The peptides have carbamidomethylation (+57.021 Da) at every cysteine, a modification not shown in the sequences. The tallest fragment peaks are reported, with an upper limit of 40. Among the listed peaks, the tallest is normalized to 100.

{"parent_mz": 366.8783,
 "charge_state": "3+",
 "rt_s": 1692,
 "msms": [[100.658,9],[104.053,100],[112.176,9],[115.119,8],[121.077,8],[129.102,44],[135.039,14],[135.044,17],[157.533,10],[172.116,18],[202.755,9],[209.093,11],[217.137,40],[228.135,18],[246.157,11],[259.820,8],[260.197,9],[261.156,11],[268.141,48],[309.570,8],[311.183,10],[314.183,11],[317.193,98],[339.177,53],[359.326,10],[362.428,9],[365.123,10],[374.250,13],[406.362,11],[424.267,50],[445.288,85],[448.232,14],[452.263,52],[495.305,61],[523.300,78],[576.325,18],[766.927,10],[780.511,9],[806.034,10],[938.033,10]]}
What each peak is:
- 374.250: y3
- 445.288: y4
- 576.325: y5
- 268.141: b2
- 339.177: b3
- 452.263: b4
- 523.300: b5
- 129.102: y1-H2O
- 311.183: a3
- 424.267: a4
- 495.305: a5
- 104.053: imm M
Peptide: (pyro)-QRALAMAARK (secure, 99%)
Formula: C46H83N17O12S; Mass error: +0.3 ppm; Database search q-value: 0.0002; Species: Mus musculus; Stretches of unproven order: Q1-R2, A8-K10

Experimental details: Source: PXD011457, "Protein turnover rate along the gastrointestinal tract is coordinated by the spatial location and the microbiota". Taxonomy: Mus musculus. Digestion enzyme: trypsin. Tandem mass spectra were obtained by HCD.